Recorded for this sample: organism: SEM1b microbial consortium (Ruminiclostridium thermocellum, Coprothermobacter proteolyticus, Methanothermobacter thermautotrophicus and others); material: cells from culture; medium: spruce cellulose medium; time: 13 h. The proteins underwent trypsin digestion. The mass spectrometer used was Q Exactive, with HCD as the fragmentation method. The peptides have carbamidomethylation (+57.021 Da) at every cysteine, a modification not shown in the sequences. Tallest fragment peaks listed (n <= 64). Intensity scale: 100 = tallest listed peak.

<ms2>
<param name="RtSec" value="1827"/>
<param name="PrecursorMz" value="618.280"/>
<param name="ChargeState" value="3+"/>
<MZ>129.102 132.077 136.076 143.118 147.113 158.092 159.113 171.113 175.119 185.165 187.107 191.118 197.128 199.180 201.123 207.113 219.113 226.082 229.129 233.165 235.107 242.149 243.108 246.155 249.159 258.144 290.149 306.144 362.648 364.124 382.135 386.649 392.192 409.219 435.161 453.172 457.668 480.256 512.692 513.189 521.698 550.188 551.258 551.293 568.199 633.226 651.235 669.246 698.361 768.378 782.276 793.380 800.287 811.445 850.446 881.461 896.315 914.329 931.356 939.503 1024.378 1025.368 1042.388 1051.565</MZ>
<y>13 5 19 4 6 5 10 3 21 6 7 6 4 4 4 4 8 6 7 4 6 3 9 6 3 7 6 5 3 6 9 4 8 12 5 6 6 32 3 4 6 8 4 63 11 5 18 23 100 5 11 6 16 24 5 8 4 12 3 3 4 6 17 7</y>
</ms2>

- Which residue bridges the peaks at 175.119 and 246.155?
  Here the gap is 71.036, a match for alanine (A) with its residue mass of 71.037.

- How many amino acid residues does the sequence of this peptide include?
  It contains 16 residues.

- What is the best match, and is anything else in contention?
  EDHADTMNQLFAAYAR
Reliability: 99%
Also possible: none

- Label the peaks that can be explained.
  y1 +R	175.119
y2 +A	246.155
y3 +Y	409.219
y4 +A	480.256
y5 +A	551.293
y6 +F	698.361
y7 +L	811.445
y8 +Q	939.503
b3 +EDH	382.135
b4 +A	453.172
b5 +D	568.199
b6 +T	669.246
b7 +M	800.287
b8 +N	914.329
b8 2+	457.668
b9 +Q	1042.388
b9 2+	521.698
y1-NH3	158.092
y2-NH3	229.129
y3-NH3	392.192
b3-H2O	364.124
b4-H2O	435.161
b5-H2O	550.188
b6-H2O	651.235
b7-H2O	782.276
b8-H2O	896.315
b9-H2O	1024.378
b9-NH3	1025.368
b9-H2O 2+	512.692
b9-NH3 2+	513.189
int(FA-CO)	191.118
int(AY-CO)	207.113
int(FA)	219.113
int(AY)	235.107
int(QL)	242.149
int(NQ)	243.108
int(FAA)	290.149
int(AAY)	306.144
imm Y	136.076

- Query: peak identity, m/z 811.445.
  m/z 811.445 is assigned as y7, that is, the last 7 residues (LFAAYAR), charge 1+.

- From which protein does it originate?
  V-type ATP synthase beta chain (atpB, A3DHP1, Acetivibrio thermocellus), residues 363 to 378; number of other genes with the same peptide: 1.